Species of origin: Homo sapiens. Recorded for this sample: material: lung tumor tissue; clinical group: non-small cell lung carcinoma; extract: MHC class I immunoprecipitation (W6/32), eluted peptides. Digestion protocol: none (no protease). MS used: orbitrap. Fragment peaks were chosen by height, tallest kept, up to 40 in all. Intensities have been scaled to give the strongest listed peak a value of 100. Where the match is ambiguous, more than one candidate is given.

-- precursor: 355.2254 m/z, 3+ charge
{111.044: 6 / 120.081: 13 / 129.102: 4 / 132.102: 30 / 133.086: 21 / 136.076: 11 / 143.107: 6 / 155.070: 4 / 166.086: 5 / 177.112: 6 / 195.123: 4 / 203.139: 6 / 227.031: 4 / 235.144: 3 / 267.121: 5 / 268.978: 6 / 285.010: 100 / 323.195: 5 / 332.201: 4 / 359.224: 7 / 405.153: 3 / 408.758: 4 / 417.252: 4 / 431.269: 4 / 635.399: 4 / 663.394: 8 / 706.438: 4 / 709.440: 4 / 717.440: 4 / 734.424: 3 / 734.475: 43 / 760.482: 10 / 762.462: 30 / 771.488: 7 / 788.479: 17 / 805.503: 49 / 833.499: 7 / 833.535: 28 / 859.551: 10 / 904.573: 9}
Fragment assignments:
ion	m/z
y1+ +L	132.102
y2+ +A	203.139
b2++ +KR	143.107
b5+ +SKY	663.394
b5++	332.201
b6+ +V	762.462
b7++ +V	431.269
b5-H2O++	323.195
a5+	635.399
immonium Y	136.076
Proposed sequence: KRSKYVVAL
Match confidence: 0.99
Competing matches: none close
Modified residues: none; Chemical formula: C49H86N14O12; Calculated mass: 1062.6550 Da; Mass error: -0.6 ppm; Explained intensity: 21%; Backbone bonds with an ion: 5 of 8; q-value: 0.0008; Protein: Unconventional myosin-VIIa (MYO7A, Q13402); Species: Homo sapiens; Precursor neutral mass: 1062.654 Da